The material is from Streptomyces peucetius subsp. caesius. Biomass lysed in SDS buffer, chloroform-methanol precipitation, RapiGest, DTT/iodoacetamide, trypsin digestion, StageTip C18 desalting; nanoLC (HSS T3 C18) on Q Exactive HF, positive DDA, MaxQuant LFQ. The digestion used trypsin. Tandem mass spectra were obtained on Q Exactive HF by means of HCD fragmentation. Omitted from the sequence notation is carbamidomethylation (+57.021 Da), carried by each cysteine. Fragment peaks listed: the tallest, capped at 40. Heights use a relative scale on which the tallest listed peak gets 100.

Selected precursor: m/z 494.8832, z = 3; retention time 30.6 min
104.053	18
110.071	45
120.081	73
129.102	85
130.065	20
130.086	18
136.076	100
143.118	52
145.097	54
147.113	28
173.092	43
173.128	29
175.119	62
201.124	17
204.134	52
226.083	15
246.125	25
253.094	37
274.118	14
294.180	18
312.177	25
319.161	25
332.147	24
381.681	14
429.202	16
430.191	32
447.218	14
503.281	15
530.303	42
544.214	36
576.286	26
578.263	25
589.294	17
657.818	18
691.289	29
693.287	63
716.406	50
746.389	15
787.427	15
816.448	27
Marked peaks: 147.11 (y(1) +K), 204.13 (y(2) +G), 319.16 (y(3) +D), 447.22 (y(4) +Q), 578.26 (y(5) +M), 693.29 (y(6) +D), 544.21 (b(4)), 691.29 (b(5) +F), 129.10 (y(1)-H2O), 130.09 (y(1)-NH3), 430.19 (y(4)-NH3), 274.12 (b(2)-H2O), 253.09 (int HD), 104.05 (imm. M), 110.07 (imm. H), 120.08 (imm. F), 136.08 (imm. Y)
Possible identities:
1) YQHDFVDMQDGK, 99%
Formula: C64H91N17O22S | Monoisotopic mass: 1481.6245 Da | Mass error: +2.2 ppm | Intensity explained: 52% | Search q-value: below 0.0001 | From protein: Aminodeoxyfutalosine synthase (mqnE, A0ABY6I9M1) | Taxon: Streptomyces peucetius | Measured neutral mass: 1481.628 Da